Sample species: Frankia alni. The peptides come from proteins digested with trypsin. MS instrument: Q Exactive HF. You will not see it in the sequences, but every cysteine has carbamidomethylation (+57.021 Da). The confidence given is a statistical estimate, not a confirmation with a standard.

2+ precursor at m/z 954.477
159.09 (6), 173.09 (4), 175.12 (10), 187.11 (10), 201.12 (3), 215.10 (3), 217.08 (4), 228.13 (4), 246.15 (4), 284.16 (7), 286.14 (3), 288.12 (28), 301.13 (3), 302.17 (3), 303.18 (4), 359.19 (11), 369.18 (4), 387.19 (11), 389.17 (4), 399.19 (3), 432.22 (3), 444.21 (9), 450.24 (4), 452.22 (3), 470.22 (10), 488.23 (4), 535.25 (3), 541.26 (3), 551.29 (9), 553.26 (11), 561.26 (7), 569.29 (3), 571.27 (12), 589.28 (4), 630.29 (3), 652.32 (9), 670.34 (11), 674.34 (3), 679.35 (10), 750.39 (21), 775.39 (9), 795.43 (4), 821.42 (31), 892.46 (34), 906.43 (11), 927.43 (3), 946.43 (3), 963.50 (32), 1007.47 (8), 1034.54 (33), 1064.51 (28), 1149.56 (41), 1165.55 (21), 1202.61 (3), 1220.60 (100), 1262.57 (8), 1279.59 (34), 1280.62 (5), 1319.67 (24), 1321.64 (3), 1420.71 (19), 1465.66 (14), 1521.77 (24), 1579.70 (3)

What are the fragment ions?
173.09,b2
175.12,y1
187.11,internal-DV-CO
201.12,internal-VT
215.10,internal-DV
246.15,y2
284.16,internal-VTT-H2O
286.14,internal-ADV
288.12,b3
302.17,internal-VTT
359.19,a4
369.18,b4-H2O
387.19,b4
450.24,y4
470.22,b5-H2O
488.23,b5
551.29,y5
571.27,b6-H2O
589.28,b6
670.34,b7-H2O
679.35,y6
750.39,y7
821.42,y8
892.46,y9
927.43,b10-H2O
963.50,y10
1034.54,y11
1149.56,y12
1202.61,y13-H2O
1220.60,y13
1319.67,y14
1420.71,y15
1521.77,y16

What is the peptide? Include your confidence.
TADVTTVADAAAAAQTGFAR
Estimated probability: 0.99

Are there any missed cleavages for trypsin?
None were missed.

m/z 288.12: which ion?
Ion: b3. m/z: 288.12. Corresponds to the first 3 residues (TAD), charge 1+.

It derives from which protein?
Proline--tRNA ligase (proS, Q0RBM4), residues 400 to 419.